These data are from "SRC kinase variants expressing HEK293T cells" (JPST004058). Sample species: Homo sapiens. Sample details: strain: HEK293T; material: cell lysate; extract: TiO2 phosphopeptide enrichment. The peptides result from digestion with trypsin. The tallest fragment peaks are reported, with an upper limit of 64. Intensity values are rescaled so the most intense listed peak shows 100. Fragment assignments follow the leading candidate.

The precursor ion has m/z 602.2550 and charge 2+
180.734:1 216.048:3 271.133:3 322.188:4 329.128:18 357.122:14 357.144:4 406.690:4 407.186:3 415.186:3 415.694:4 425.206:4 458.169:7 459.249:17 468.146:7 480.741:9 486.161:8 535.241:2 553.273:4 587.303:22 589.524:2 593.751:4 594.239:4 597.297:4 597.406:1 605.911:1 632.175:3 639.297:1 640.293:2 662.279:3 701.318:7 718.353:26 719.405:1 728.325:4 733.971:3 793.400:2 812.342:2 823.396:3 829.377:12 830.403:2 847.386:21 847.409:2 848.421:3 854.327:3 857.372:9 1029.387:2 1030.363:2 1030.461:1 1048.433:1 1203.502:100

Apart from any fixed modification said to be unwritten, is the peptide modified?
Yes. Modification(s): phosphorylation on Y1.

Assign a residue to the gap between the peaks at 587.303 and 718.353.
The step is 131.050; methionine (M) has residue mass 131.040 and matches it.

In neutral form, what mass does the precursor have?
1202.495 Da, calculated as (m/z − 1.00728) × 2.

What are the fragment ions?
mz,ion
322.188,y2 +FR
459.249,y3 +H
587.303,y4 +Q
718.353,y5 +M
847.386,y6 +E
480.741,y7(2+) +I
357.122,b2 +Y(ph)I
486.161,b3 +E
1029.387,b7
701.318,y5-NH3
829.377,y6-H2O
415.186,y6-H2O(2+)
468.146,b3-H2O
329.128,a2
458.169,a3
553.273,p-H3PO4(2+)
593.751,p-NH3(2+)
1203.502,p

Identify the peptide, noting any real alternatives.
Y(ph)IEMQHFR [99%]

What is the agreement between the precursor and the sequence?
Using the theoretical m/z of 602.2545, one obtains an error of +0.9 ppm.

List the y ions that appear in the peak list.
y2, y3, y4, y5, y6 and y7.

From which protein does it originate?
ATP-dependent DNA/RNA helicase DHX36 (DHX36, Q9H2U1), residues 197 to 204.